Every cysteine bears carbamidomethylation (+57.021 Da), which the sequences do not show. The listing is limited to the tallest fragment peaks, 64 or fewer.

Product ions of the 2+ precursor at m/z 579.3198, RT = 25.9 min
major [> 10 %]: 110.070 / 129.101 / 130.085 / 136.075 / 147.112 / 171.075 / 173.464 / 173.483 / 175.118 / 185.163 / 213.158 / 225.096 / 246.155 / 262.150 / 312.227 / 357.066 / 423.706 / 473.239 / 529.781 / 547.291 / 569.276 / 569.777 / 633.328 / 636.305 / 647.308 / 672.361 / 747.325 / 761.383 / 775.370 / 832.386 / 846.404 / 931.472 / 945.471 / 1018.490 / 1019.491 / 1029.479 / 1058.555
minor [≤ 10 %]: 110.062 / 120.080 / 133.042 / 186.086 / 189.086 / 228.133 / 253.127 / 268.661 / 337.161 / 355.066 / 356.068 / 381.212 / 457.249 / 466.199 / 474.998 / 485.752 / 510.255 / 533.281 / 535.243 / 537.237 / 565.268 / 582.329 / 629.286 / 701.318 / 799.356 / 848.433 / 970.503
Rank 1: VLVAQHEAYK (firm)
PTMs: none
Elemental formula: C53H84N14O15
Matched intensity: 52%
Backbone bonds with an ion: 8 of 9
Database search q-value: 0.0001
Stretches of unproven order: A8-Y9
Annotated peaks: 147.112 y(1), 381.212 y(3), 510.255 y(4), 647.308 y(5), 775.370 y(6), 846.404 y(7), 423.706 y(7)²⁺, 945.471 y(8), 473.239 y(8)²⁺, 1058.555 y(9), 529.781 y(9)²⁺, 213.158 b(2), 312.227 b(3), 129.101 y(1)-H2O, 130.085 y(1)-NH3, 185.163 a(2), 337.161 internal-AQH, 466.199 internal-AQHE, 110.070 immonium H, 136.075 immonium Y

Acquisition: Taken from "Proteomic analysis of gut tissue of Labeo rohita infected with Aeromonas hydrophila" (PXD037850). Organism of origin: Labeo rohita. Sample details: material: intestine tissue; treatment: vehicle (PBS injection); time: 48 hours post infection. Proteins were digested with trypsin. MS2 spectra: HCD, acquired on Orbitrap Fusion.